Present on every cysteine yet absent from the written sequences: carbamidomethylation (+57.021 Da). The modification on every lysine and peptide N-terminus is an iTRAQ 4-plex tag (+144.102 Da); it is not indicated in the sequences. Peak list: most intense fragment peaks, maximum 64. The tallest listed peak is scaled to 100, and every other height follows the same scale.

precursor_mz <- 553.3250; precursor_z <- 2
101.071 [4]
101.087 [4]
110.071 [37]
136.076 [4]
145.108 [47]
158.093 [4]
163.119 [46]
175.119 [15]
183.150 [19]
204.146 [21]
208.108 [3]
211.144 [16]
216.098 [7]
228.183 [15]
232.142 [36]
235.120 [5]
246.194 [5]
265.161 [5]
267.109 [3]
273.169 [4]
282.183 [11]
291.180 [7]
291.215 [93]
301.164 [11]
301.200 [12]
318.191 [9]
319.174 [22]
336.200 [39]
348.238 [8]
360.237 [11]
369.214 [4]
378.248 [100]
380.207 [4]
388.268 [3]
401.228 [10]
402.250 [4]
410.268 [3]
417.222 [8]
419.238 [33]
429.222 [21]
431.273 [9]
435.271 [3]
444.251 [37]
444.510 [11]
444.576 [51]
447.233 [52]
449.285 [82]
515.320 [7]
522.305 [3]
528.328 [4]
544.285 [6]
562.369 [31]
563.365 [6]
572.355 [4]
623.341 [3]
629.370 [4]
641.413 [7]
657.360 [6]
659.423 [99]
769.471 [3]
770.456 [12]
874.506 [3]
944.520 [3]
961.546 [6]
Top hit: SSQPLASK
Assignment confidence: 99%
Lower-ranked matches: none found
Modifications: only the fixed ones | Molecular formula: C42[13C]6H84N12[15N]2O15 | Matched intensity: 66% | Cleavages seen: 7 of 7 | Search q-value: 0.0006 | Measured neutral mass: 1104.635 Da | Order not shown by the fragments: none
Peak labels: imm. Q 101.07 | whole tag 145.11 | int. PL-CO 183.15 | a1 204.15 | int. PL 211.14 | int. SQ 216.10 | b1 232.14 | int. PLA 282.18 | a2 291.18 | y1 291.22 | b2-H2O 301.16 | b2 319.17 | y2-H2O 360.24 | int. PLAS 369.21 | y2 378.25 | a3 419.24 | b3-H2O 429.22 | y3-H2O 431.27 | b3 447.23 | y3 449.29 | b4 544.29 | y4 562.37 | y5-H2O 641.41 | y5 659.42 | y6-H2O 769.47 | y6-NH3 770.46 | y7 874.51

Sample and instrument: Origin (species): Homo sapiens. Conditions of this sample: strain: HCT116; material: cells; health: colorectal cancer; itraq mix: metastatic clone (116, 117) vs non-metastatic parent clone (114, 115). Digested with trypsin. The instrument was LTQ Orbitrap Velos.